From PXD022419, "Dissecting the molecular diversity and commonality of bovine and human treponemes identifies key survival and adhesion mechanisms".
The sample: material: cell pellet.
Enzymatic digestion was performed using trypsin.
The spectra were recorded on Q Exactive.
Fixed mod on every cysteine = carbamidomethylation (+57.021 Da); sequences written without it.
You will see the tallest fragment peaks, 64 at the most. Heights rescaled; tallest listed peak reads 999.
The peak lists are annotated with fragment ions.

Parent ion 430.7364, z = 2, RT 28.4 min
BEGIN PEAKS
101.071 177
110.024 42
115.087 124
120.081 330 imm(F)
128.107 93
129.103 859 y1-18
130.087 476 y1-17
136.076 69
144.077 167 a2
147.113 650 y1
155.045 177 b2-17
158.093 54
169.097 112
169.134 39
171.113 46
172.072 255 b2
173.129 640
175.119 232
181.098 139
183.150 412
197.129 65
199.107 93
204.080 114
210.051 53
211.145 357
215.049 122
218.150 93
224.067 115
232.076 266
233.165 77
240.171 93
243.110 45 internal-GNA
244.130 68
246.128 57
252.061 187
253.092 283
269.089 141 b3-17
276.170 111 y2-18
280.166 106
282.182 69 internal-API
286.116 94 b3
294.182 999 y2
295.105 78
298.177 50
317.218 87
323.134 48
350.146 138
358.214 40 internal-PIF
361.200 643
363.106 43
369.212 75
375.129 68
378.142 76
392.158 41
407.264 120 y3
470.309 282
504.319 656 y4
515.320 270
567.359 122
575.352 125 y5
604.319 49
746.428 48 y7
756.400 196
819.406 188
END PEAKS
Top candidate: NGNAPIFK [firm, 99%]
PTMs: none | Chemical formula: C39H61N11O11 | Theoretical neutral mass: 859.4552 Da | Precursor error: +3.5 ppm | Explained intensity: 44% | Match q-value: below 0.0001 | Source protein: Cyclohex-1-ene-1-carbonyl-CoA dehydrogenase (FUT82_13575, A0A0B7GZ80) | Residues: 533-540 | Residues the ladder does not order: none